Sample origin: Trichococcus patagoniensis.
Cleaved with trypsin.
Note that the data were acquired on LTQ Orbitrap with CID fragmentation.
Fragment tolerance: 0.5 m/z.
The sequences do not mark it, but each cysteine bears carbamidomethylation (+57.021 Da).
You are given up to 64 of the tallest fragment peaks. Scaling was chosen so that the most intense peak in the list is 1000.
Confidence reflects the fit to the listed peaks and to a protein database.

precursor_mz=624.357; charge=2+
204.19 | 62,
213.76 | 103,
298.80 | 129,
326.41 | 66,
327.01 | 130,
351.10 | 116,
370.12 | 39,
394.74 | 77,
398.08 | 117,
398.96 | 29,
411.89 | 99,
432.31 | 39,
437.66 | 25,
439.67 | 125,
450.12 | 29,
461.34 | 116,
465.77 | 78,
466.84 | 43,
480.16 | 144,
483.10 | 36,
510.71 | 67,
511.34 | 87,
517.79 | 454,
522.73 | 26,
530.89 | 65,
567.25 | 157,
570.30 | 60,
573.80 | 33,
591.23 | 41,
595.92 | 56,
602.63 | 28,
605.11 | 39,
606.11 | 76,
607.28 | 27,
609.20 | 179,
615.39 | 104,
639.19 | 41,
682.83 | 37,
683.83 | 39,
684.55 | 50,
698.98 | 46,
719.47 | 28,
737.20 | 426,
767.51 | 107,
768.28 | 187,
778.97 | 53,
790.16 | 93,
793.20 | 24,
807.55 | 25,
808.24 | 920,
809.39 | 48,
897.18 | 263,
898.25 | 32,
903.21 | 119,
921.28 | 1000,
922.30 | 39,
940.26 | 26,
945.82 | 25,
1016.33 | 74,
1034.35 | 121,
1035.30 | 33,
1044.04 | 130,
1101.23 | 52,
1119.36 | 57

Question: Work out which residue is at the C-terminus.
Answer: K (lysine).

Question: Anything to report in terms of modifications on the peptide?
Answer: None to report.

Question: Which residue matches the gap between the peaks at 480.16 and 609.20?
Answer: The residue mass of glutamate (E) is 129.04, which matches the gap of 129.04.

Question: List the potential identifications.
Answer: GGVILAKEEFGK
Reliability: 99%

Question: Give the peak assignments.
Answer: 213.76 (b3); 327.01 (b4); 351.10 (y3); 461.34 (y8++); 480.16 (y4); 511.34 (b6); 517.79 (y9++); 567.25 (y10++); 591.23 (y5-H2O); 609.20 (y5); 615.39 (precursor-H2O++); 639.19 (b7); 737.20 (y6); 768.28 (b8); 790.16 (y7-H2O); 808.24 (y7); 809.39 (y7 isotope); 897.18 (b9); 898.25 (b9 isotope); 903.21 (y8-H2O); 921.28 (y8); 922.30 (y8 isotope); 1034.35 (y9); 1035.30 (y9 isotope); 1101.23 (b11)

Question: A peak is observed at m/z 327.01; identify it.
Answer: The identity of the m/z 327.01 peak is b4: the first 4 residues (GGVI), charge 1+.

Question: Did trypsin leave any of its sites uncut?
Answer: 1 left uncut: after K7.

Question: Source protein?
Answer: Serine hydroxymethyltransferase (glyA, A0A2T5IN50), residues 227 to 238.

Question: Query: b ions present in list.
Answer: b3, b4, b6, b7, b8, b9 and b11.